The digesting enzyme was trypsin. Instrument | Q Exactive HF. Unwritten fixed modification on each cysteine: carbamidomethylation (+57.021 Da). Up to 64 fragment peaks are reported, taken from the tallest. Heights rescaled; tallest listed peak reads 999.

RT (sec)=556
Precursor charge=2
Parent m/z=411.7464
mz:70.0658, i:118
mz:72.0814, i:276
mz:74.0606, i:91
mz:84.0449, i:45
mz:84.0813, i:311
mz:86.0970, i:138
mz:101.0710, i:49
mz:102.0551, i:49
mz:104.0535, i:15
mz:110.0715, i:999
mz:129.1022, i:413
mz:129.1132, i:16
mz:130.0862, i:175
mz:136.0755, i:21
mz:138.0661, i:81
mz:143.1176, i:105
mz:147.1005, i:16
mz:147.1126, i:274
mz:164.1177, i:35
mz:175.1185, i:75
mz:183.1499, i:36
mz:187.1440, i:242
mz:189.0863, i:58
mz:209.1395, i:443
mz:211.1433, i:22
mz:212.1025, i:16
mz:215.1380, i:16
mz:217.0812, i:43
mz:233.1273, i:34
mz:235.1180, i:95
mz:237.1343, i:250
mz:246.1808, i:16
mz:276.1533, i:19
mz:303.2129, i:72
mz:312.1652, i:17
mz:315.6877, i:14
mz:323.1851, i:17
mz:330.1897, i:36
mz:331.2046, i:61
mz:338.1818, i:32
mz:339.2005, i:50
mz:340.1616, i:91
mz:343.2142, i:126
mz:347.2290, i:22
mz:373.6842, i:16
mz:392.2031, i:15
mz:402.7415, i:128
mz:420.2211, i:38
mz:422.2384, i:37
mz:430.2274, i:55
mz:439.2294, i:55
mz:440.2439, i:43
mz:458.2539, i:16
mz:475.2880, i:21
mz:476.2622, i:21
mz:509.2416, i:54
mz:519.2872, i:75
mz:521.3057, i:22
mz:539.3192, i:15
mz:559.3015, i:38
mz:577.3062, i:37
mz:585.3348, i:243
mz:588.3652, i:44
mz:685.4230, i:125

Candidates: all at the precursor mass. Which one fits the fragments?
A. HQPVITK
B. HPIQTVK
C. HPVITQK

Which one? B, HPIQTVK. How many b and y ions match? 3 for A, 10 for B and 5 for C.

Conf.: 0.99
Interpreted peaks:
- 110.0715: Imm-H
- 129.1022: y1-H2O
- 84.0813: Imm-K-NH3
- 72.0814: Imm-V
- 147.1126: y1
- 130.0862: y1-NH3
- 86.0970: Imm-L/I
- 402.7415: prec-H2O(2+)
- 343.2142: y6(2+)
- 685.4230: y6
- 70.0658: Imm-P
- 235.1180: b2
- 74.0606: Imm-T
- 339.2005: int PIQ
- 101.0710: Imm-Q
- 84.0449: Imm-Q-NH3
- 588.3652: y5
- 559.3015: b5-H2O
- 577.3062: b5
- 330.1897: b3-H2O
- 183.1499: int PI-CO
- 347.2290: y3
- 211.1433: int PI
- 475.2880: y4
- 476.2622: b4
- 458.2539: b4-H2O
- 246.1808: y2
- 539.3192: int PIQTV